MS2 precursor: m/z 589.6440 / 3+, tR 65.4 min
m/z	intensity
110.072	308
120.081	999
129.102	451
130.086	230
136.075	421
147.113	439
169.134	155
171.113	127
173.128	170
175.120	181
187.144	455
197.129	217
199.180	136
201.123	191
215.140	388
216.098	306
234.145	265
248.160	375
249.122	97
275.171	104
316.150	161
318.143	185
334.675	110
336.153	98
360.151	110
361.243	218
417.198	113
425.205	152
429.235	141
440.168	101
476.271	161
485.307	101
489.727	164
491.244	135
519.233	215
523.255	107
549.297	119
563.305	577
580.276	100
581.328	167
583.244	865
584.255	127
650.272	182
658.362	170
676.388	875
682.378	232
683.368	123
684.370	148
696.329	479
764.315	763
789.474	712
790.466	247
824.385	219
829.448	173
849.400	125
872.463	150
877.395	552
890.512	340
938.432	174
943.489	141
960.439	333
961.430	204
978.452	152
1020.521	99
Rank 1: N[Ammonia-loss]GGLGHMNITLLSDITK (confidence 0.35)
Fragment matches:
y1 147.113
y2 248.160
y3 361.243
y4 476.271
y5 563.305
y6 676.388
y7 789.474
y8 890.512
b6 519.233
b7 650.272
b8 764.315
b9 877.395
b10 978.452
b10++ 489.727
y1-H2O 129.102
y1-NH3 130.086
y12-H2O++ 684.370
b10-H2O 960.439
b10-NH3 961.430
a9 849.400
internal GL 171.113
internal LS-CO 173.128
internal IT-CO 187.144
internal IT-H2O 197.129
internal LS 201.123
internal IT 215.140
internal LSD 316.150
internal SDIT 417.198
internal LLSD 429.235
immonium H 110.072

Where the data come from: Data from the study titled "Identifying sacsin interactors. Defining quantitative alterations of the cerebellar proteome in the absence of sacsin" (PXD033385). The study covers Homo sapiens and Mus musculus. Sample details: strain: C57BL/6; material: cerebellum; genotype: wild type; extract: whole tissue lysate (8 M urea); method: Orbitrap Exploris 480. Cleavage enzyme: trypsin. How were the ions fragmented? By HCD.